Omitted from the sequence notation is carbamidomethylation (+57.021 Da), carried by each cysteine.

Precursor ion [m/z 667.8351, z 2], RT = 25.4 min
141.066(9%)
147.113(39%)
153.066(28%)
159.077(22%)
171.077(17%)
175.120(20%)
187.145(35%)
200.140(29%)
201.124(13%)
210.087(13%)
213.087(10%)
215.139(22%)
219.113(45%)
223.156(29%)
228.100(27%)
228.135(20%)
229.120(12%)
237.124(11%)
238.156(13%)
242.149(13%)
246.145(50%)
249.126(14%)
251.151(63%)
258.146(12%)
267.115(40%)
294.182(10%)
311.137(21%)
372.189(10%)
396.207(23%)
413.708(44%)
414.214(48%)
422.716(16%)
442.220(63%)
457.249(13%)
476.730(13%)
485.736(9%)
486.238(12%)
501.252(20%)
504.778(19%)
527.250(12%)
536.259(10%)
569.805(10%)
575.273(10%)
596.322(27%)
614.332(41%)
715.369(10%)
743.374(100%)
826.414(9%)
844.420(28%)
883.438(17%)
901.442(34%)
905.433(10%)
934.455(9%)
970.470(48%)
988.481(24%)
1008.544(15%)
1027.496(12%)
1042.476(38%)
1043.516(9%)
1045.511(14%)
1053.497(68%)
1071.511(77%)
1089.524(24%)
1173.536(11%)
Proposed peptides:
1. HLYSLETGSTIN, 0.99
Molecular formula: C58H91N15O21
Calculated monoisotopic mass: 1333.6514 Da
Bond coverage: 9 of 11
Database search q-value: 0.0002
Specificity: one end was not made by the enzyme
Residues whose order the peaks leave open: H1-L2, I11-N12
Fragment annotation:
141.066(9%) int TG-H2O
147.113(39%) ?
153.066(28%) ?
159.077(22%) int TG
171.077(17%) ?
175.120(20%) ?
187.145(35%) int TI-CO
200.140(29%) ?
201.124(13%) int SL
210.087(13%) ?
213.087(10%) ?
215.139(22%) int TI
219.113(45%) ?
223.156(29%) a2
228.100(27%) ?
228.135(20%) y2-H2O
229.120(12%) y2-NH3
237.124(11%) ?
238.156(13%) ?
242.149(13%) ?
246.145(50%) y2
249.126(14%) ?
251.151(63%) b2
258.146(12%) ?
267.115(40%) ?
294.182(10%) ?
311.137(21%) ?
372.189(10%) b6 2+
396.207(23%) b3-H2O
413.708(44%) b7-H2O 2+
414.214(48%) b3
422.716(16%) b7 2+
442.220(63%) b8-H2O 2+
457.249(13%) ?
476.730(13%) ?
485.736(9%) b9-H2O 2+
486.238(12%) ?
501.252(20%) b4
504.778(19%) ?
527.250(12%) ?
536.259(10%) b10-H2O 2+
569.805(10%) ?
575.273(10%) y6-NH3
596.322(27%) b5-H2O
614.332(41%) b5
715.369(10%) ?
743.374(100%) b6
826.414(9%) b7-H2O
844.420(28%) b7
883.438(17%) b8-H2O
901.442(34%) b8
905.433(10%) ?
934.455(9%) ?
970.470(48%) b9-H2O
988.481(24%) b9
1008.544(15%) ?
1027.496(12%) ?
1042.476(38%) ?
1043.516(9%) ?
1045.511(14%) ?
1053.497(68%) ?
1071.511(77%) b10-H2O
1089.524(24%) b10
1173.536(11%) ?

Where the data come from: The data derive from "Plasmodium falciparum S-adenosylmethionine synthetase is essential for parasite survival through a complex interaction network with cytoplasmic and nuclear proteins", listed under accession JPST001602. Sample details: organism: Plasmodium falciparum; strain: NF54; extract: streptavidin pull-down of biotinylated proteins; method: nanoLC-MS/MS Orbitrap Exploris 480 DDA positive mode. Proteolytic enzyme: trypsin. Fragment ions were generated by HCD.